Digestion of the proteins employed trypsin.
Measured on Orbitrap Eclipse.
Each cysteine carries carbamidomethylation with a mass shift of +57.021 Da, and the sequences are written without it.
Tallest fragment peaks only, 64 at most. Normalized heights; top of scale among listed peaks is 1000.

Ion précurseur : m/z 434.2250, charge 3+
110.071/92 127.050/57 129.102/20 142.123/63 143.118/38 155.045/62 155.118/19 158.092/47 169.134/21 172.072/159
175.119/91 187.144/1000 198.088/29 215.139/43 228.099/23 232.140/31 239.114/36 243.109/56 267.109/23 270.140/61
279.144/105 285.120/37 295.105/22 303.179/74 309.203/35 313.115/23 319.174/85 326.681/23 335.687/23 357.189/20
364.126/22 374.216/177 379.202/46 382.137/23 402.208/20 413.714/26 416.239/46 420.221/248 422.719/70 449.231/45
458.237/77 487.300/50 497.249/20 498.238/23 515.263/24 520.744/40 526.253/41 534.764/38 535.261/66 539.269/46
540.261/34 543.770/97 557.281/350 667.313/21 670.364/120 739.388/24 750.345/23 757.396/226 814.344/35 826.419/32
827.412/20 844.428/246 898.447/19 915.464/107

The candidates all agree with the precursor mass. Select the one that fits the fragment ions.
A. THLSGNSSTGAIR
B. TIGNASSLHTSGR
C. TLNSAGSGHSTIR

TIGNASSLHTSGR, choice B. Totals of matched b and y ions: 2 for A, 17 for B and 7 for C.

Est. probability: 0.99
Peak annotations:
y1: 175.119
y2: 232.140
y3: 319.174
y4: 420.221
y5: 557.281
y5 2+: 279.144
y6: 670.364
y6 2+: 335.687
y7: 757.396
y7 2+: 379.202
y8: 844.428
y8 2+: 422.719
y9: 915.464
y9 2+: 458.237
y10 2+: 515.263
y11 2+: 543.770
b2: 215.139
y1-NH3: 158.092
y4-H2O: 402.208
y5-H2O: 539.269
y5-H2O 2+: 270.140
y6-H2O 2+: 326.681
y7-H2O: 739.388
y8-H2O: 826.419
y8-H2O 2+: 413.714
y9-NH3: 898.447
y9-H2O 2+: 449.231
y11-H2O 2+: 534.764
a2: 187.144
GN internal: 172.072
HT internal: 239.114
GNA internal: 243.109
immonium H: 110.071